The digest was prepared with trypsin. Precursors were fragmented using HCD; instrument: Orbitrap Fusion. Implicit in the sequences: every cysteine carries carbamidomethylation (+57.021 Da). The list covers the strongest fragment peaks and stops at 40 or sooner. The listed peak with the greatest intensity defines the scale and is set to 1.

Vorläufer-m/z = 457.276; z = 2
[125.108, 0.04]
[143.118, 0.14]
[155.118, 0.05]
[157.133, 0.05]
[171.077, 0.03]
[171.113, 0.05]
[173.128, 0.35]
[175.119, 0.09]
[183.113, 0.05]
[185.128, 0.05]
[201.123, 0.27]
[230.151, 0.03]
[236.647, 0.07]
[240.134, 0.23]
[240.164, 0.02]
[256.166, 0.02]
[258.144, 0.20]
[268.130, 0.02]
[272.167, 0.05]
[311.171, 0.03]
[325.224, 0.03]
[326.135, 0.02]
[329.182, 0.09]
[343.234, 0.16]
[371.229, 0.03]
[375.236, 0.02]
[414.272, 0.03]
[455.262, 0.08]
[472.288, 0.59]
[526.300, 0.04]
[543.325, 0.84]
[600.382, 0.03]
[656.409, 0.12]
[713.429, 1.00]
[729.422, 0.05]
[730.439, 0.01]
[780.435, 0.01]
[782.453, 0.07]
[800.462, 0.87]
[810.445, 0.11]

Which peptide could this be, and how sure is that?
1) LSGIAPSIR 99%

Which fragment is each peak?
175.119 y1, 375.236 y3, 472.288 y4, 236.647 y4++, 543.325 y5, 272.167 y5++, 656.409 y6, 713.429 y7, 800.462 y8, 201.123 b2, 258.144 b3, 371.229 b4, 455.262 y4-NH3, 526.300 y5-NH3, 782.453 y8-H2O, 183.113 b2-H2O, 240.134 b3-H2O, 173.128 a2, 230.151 a3, 343.234 a4, 143.118 internal-GI-CO, 157.133 internal-IA-CO, 171.113 internal-GI, 185.128 internal-IA, 329.182 internal-SGIA